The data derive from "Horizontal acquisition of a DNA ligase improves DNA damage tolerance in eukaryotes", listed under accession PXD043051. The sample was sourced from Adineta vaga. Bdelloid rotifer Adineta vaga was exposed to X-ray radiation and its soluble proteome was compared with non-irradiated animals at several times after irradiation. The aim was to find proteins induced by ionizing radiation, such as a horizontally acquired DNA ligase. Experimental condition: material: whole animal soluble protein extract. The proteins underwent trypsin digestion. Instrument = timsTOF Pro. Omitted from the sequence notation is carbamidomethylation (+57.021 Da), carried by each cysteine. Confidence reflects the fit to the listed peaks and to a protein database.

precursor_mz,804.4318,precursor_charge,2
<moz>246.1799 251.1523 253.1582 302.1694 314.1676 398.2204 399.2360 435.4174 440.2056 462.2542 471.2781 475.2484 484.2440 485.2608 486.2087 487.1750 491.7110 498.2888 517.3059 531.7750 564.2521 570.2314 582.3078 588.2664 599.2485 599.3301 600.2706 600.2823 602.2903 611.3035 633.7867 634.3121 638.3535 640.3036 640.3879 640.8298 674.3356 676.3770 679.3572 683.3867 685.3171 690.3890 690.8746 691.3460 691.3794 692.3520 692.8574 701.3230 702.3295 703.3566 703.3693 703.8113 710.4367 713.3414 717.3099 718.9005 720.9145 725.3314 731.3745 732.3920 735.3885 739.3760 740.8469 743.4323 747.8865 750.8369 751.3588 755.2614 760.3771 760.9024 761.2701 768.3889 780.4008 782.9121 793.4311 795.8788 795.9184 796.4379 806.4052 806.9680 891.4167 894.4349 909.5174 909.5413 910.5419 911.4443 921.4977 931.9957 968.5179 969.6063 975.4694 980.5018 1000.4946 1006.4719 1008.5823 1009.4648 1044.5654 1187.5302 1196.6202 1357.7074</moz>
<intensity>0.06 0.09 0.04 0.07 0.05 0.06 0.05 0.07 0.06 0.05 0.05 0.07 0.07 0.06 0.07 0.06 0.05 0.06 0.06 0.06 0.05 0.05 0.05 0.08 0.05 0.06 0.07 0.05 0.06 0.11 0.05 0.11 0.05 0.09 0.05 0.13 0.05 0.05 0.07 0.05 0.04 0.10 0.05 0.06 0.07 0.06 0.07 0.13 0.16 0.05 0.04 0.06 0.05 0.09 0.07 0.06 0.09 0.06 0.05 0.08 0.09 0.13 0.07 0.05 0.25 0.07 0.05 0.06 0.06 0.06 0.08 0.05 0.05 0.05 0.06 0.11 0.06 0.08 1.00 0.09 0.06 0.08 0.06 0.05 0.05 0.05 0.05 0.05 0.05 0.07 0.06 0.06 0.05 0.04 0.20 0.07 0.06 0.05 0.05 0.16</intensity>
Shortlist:
  IHFSDTPTIVNHVK - almost certain
Modifications: none
Molecular formula: C73H114N20O21
Error: +1.4 ppm
Explained intensity: 17%
Bond coverage: 7 of 13
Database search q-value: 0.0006
Precursor neutral mass: 1606.849 Da
Residues whose order the peaks leave open: S4-D5, P7-H12
Peak annotations:
246.1799: y2
1008.5823: y9
1357.7074: y12
679.3572: y12(2+)
747.8865: y13(2+)
251.1523: b2
398.2204: b3
600.2823: b5
701.3230: b6
731.3745: b13(2+)
739.3760: y13-17(2+)
795.9184: prec-17(2+)